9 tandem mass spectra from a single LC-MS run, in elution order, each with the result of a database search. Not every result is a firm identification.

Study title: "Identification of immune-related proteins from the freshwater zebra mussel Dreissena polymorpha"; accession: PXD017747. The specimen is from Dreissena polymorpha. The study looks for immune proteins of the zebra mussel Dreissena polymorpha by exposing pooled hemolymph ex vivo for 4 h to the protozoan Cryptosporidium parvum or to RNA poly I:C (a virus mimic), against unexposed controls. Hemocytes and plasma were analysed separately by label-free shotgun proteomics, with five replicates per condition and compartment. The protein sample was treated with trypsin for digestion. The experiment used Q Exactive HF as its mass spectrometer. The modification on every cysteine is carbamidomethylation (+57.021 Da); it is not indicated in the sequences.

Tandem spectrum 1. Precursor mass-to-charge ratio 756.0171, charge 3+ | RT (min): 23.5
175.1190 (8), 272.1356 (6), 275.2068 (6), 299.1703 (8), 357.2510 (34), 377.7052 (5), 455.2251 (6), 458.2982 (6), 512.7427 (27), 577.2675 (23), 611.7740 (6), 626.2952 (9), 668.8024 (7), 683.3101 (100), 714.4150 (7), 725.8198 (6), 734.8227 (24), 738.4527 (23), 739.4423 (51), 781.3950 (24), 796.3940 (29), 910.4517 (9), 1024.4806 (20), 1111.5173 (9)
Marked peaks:
175.1190	y1 +R
626.2952	y5
683.3101	y6 +G
796.3940	y7 +I
1111.5173	y10 +SNN
781.3950	b7
455.2251	b8^2 +Q
1024.4806	b9 +D
512.7427	b9^2
577.2675	b10^2 +E
734.8227	b13^2 +SNN
272.1356	y2-NH3
611.7740	b11-H2O^2
668.8024	b12-H2O^2
725.8198	b13-H2O^2
Proposed peptides:
1. TSLARDHQDESNNIGSSYNR selected as M+2 (90%)
PTMs: none
Intensity explained: 67%
Protein match: PDZ and LIM domain protein Zasp (DPMN_030917, A0A9D4RIS3)
Order taken from the database: T1-H7, S11-N13, S16-N19

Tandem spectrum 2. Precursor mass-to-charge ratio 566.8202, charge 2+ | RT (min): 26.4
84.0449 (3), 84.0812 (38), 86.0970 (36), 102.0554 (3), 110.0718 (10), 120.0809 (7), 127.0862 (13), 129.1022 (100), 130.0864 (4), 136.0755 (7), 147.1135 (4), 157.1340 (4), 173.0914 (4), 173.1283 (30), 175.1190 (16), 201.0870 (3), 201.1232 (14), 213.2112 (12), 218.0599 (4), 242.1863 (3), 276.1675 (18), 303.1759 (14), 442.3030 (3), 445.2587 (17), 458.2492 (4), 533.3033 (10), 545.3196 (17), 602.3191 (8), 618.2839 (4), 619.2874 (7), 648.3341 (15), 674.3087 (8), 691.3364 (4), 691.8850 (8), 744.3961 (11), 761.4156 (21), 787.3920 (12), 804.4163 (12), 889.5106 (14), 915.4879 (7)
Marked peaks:
175.1190	y1 +R
276.1675	y2 +T
533.3033	y4 +KE
648.3341	y5 +D
761.4156	y6 +L
889.5106	y7 +K
445.2587	y7^2
744.3961	y6-NH3
84.0449	immonium E-H2O
84.0812	immonium K-NH3
86.0970	immonium L/I
102.0554	immonium E
Proposed peptides:
1. (+43.01)-SLKLDKETR (40%)
2. SLKLDK(+43.01)ETR (10%)
3. something unlisted (50%)

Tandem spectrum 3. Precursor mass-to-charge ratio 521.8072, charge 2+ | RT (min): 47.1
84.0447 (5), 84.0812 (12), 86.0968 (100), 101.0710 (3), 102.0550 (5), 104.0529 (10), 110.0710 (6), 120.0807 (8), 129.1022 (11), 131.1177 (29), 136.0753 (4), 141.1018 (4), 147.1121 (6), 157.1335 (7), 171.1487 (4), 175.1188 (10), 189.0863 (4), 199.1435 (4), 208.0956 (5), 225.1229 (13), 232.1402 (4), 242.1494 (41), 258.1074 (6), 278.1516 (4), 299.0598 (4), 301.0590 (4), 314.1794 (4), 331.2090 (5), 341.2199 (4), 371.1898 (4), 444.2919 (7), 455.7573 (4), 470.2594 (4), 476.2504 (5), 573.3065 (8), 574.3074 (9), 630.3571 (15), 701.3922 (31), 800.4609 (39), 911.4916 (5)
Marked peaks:
175.1188	y1 +R
232.1402	y2 +G
331.2090	y3 +V
444.2919	y4 +I
630.3571	y6 +GE
701.3922	y7 +A
800.4609	y8 +V
242.1494	b2 +LQ
341.2199	b3 +V
314.1794	y3-NH3
911.4916	y9-NH3
455.7573	y9-H2O^2
225.1229	b2-NH3
258.1074	internal AGE
371.1898	internal AGEI
84.0447	immonium E-H2O
86.0968	immonium L/I
101.0710	immonium Q
102.0550	immonium E
Proposed peptides:
1. LQVAGEIVGR selected as M+1 (99%)
PTMs: none
Intensity explained: 67%
Protein match: EF-hand domain-containing protein (DPMN_031890, A0A9D4RIF1)
Order taken from the database: L1-Q2, G5-E6

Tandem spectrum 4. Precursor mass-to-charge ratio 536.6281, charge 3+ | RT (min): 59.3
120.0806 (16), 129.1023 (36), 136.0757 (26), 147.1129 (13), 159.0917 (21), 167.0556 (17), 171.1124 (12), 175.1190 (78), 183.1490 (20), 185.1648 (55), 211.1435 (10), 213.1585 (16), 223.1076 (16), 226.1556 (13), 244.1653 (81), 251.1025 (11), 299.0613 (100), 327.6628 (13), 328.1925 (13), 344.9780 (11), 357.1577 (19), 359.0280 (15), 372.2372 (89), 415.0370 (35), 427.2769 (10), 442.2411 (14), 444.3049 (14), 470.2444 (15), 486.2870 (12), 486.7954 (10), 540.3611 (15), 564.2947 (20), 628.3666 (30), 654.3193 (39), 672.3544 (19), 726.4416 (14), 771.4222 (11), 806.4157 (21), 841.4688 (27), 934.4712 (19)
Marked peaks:
147.1129	y1 +K
442.2411	y4 +GHT
654.3193	y6 +PD
327.6628	y6^2
129.1023	y1-H2O
Proposed peptides:
1. ASPCVLILVPDGHTK selected as M+1 (60%)
2. something unlisted (40%)

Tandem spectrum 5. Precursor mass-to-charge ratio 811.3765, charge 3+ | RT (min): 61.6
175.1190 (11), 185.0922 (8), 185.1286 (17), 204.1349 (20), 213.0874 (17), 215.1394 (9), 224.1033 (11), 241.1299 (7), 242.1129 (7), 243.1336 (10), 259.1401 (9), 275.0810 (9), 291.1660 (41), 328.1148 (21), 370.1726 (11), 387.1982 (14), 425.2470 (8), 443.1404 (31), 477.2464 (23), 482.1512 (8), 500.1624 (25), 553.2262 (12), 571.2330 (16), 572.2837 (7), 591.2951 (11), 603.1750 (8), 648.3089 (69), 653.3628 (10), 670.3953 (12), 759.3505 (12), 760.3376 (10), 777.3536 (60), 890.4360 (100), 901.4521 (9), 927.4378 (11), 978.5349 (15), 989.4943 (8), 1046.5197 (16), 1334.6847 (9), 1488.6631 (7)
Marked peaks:
204.1349	y2 +GK
291.1660	y3 +S
477.2464	y4 +W
591.2951	y5 +N
648.3089	y6 +G
777.3536	y7 +E
890.4360	y8 +L
989.4943	y9 +V
1046.5197	y10 +G
1488.6631	y14
185.1286	b2 +AI
670.3953	b6
759.3505	y7-H2O
760.3376	y7-NH3
572.2837	y11-H2O^2
425.2470	b4-H2O
653.3628	b6-NH3
927.4378	b8-NH3
185.0922	internal PD-CO
213.0874	internal PD
215.1394	internal LE-CO
241.1299	internal SK(+43.01)-H2O
243.1336	internal LE
259.1401	internal SK(+43.01)
275.0810	internal NC
328.1148	internal PDD
387.1982	internal SK(+43.01)Q
443.1404	internal PDDD
500.1624	internal PDDDG
Proposed peptides:
1. AISK(+43.01)QVNCPDDDGVLEGNWSGK (90%)
PTMs: carbamylation on K4
Intensity explained: 84%
Order taken from the database: A1-I2, S3-V6, N7-C8, P9-D12, G21-K22

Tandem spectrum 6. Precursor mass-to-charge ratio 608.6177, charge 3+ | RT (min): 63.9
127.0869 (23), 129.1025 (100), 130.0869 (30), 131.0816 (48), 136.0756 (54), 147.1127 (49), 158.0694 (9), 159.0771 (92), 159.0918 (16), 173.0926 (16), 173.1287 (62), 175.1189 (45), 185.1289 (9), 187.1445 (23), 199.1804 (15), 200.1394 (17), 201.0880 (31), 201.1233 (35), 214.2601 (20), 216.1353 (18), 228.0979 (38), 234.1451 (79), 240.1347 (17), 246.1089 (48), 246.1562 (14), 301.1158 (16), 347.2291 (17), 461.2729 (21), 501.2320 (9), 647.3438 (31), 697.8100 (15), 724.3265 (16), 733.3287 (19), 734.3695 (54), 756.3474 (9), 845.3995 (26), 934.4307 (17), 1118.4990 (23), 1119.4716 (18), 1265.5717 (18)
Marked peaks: nothing assigned
Proposed peptides: unknown

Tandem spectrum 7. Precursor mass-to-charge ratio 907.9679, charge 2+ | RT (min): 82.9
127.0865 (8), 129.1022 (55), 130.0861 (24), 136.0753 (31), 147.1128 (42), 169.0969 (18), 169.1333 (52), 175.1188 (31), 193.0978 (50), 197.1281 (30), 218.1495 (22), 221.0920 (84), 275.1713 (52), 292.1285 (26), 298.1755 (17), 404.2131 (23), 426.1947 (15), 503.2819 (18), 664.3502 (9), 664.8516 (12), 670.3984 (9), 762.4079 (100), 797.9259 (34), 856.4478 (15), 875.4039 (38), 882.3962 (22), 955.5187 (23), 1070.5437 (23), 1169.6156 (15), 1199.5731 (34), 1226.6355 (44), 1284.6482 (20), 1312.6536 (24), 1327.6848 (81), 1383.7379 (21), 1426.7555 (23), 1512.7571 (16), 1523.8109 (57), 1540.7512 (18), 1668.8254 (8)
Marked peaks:
147.1128	y1 +K
218.1495	y2 +A
275.1713	y3 +G
404.2131	y4 +E
503.2819	y5 +V
1070.5437	y10
1169.6156	y11 +V
1226.6355	y12 +G
1327.6848	y13 +T
664.3502	y13^2
1426.7555	y14 +V
1523.8109	y15 +P
762.4079	y15^2
797.9259	y16^2 +A
221.0920	b2 +GY
292.1285	b3 +A
882.3962	b9
1199.5731	b12 +VFA
1312.6536	b13 +I
1540.7512	b15 +VE
1668.8254	b17 +GA
129.1022	y1-H2O
130.0861	y1-NH3
193.0978	a2
169.0969	internal AP
169.1333	internal PV-CO
197.1281	internal PV
298.1755	internal PVT
136.0753	immonium Y
664.8516	y13^2 M+1
Proposed peptides:
1. GYAPVTGVDVFAIVEGAK + a sodium ion in place of a proton (+21.982 Da) (site open) (90%)
Protein match: VWFA domain-containing protein (DPMN_143807, A0A9D4JKC9)

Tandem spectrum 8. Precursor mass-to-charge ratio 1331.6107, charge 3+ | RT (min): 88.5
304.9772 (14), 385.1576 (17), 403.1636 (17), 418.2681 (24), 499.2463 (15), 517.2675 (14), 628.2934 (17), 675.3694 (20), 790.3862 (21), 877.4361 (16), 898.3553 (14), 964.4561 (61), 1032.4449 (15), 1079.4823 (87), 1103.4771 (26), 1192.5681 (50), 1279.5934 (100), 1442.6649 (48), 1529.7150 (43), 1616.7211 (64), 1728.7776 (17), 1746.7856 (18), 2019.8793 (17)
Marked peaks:
418.2681	y4
675.3694	y6 +EQ
790.3862	y7 +D
877.4361	y8 +S
964.4561	y9 +S
1079.4823	y10 +D
1192.5681	y11 +I
1279.5934	y12 +S
1442.6649	y13 +Y
1529.7150	y14 +S
1616.7211	y15 +S
517.2675	b5
1032.4449	b9
1103.4771	b10 +A
1728.7776	y16-NH3
499.2463	b5-H2O
628.2934	b6-H2O
403.1636	internal CLE
Proposed peptides:
1. TSNTLEEEQAESLEVAIQCLESSYSIDSSDEQTVAK selected as M+2 (85%)
2. something unlisted (15%)
PTMs: only the fixed ones
Intensity explained: 89%
Protein match: SGTA homodimerisation domain-containing protein (DPMN_081210, A0A9D3Y5L1)
Order taken from the database: T1-L5, E6-Q9, E11-E21, E31-Q32, T33-K36

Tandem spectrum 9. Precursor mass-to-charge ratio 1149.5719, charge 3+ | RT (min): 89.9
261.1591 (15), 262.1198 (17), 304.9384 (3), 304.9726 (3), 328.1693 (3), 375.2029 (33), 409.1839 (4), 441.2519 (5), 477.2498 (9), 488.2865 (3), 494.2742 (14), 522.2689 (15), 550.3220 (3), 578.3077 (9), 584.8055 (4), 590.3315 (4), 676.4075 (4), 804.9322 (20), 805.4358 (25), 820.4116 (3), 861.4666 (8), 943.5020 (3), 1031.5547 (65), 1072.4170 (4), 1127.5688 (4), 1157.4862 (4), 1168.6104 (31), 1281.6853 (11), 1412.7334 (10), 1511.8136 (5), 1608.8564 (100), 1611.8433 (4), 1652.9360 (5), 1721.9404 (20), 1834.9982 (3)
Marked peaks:
676.4075	y6
1031.5547	y9 +PEE
1168.6104	y10 +H
584.8055	y10^2
1281.6853	y11 +L
1412.7334	y12 +M
1511.8136	y13 +V
1608.8564	y14 +P
804.9322	y14^2
1721.9404	y15 +I
861.4666	y15^2
1834.9982	y16 +I
261.1591	b2 +LF
375.2029	b3 +N
522.2689	b4 +F
494.2742	a4
262.1198	internal FN
328.1693	internal PVM
409.1839	internal FNF
441.2519	internal IPVM
578.3077	internal PVMLH
805.4358	y14^2 M+1
Proposed peptides:
1. LFNFLSETDDNEDAIIPVMLHPEEAALVFR selected as M+1 (85%)
2. something unlisted (15%)
PTMs: none
Intensity explained: 89%
Protein match: PH domain-containing protein (DPMN_015267, A0A9D4S5E9)
Order taken from the database: L1-F2, L5-A14, P22-E24, A25-R30